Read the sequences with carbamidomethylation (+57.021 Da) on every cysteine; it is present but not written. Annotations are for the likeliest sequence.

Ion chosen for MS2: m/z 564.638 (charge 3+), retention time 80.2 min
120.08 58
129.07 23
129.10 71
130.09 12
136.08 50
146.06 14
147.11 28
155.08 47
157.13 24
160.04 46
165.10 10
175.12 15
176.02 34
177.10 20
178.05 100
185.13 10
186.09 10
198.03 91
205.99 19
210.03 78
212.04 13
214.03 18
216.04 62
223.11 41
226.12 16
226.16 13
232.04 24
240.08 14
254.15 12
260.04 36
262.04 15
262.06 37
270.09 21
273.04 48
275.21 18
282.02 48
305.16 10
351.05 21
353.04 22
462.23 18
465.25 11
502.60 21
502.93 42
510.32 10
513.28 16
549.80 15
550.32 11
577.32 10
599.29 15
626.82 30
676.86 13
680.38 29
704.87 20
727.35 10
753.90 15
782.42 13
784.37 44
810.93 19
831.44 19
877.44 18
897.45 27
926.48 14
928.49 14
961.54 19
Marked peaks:
ion	m/z
y1 +K	147.11
y2 +K	275.21
y8	961.54
y12^2	680.38
y14^2 +GF	782.42
y15^2 +G	810.93
b2 +AG	129.07
b3 +G	186.09
y1-H2O	129.10
y1-NH3	130.09
F immonium	120.08
Hits: {"AGGFGDILTDQKVDKK": "fairly confident, 90%"}
PTMs: none; Formula: C74H122N20O25; Theoretical neutral mass: 1690.8890 Da; Explained intensity: 17%; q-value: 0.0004; Protein match: 6-phosphogluconate dehydrogenase, decarboxylating 2 (PGD2, Q9FWA3); Taxon: Arabidopsis thaliana

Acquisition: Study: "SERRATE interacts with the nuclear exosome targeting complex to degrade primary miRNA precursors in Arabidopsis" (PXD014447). Sample: Arabidopsis thaliana. Enzyme used for proteolysis: trypsin. The mass spectrometer used for acquisition was Q Exactive.